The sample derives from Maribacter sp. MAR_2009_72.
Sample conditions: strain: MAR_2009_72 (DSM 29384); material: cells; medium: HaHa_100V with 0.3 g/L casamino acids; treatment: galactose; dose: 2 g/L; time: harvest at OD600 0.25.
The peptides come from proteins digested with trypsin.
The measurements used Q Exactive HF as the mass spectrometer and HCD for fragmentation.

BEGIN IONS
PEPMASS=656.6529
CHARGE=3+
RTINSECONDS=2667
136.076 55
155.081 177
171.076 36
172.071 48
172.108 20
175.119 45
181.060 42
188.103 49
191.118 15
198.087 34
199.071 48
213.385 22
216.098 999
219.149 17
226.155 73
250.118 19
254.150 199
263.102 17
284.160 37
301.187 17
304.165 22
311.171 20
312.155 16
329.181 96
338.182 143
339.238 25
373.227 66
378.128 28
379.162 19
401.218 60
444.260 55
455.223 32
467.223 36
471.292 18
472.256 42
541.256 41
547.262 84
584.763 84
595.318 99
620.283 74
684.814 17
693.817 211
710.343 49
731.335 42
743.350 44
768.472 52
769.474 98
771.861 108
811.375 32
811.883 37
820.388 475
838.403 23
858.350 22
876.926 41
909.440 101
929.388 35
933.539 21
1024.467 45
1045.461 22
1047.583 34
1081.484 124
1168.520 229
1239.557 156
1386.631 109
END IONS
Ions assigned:
136.076 → imm Y
155.081 → int PG
175.119 → y1
188.103 → a2
198.087 → b2-18
199.071 → b2-17
216.098 → b2
254.150 → int PGV
301.187 → a3
304.165 → int GVF
311.171 → b3-18
312.155 → b3-17
329.181 → b3
338.182 → y2
401.218 → int PGVF
455.223 → y7^2
467.223 → y3
472.256 → int PGVFA
547.262 → y15^3
584.763 → y10^2
595.318 → y4
620.283 → y11^2
684.814 → y12-18^2
693.817 → y12^2
710.343 → y5
743.350 → y13^2
771.861 → y14^2
811.375 → y15-18^2
811.883 → y15-18^2 13C
820.388 → y15^2
838.403 → y6
876.926 → y16^2
909.440 → y7
1024.467 → y8
1081.484 → y9
1168.520 → y10
1239.557 → y11
1386.631 → y12
Top hit: TNLPGVFASGDAQDKEYR - 70%; else TNIPGVFASGDAQDKEYR - 25%
Mass alone cannot separate the I and L versions.
Measured neutral mass: 1966.937 Da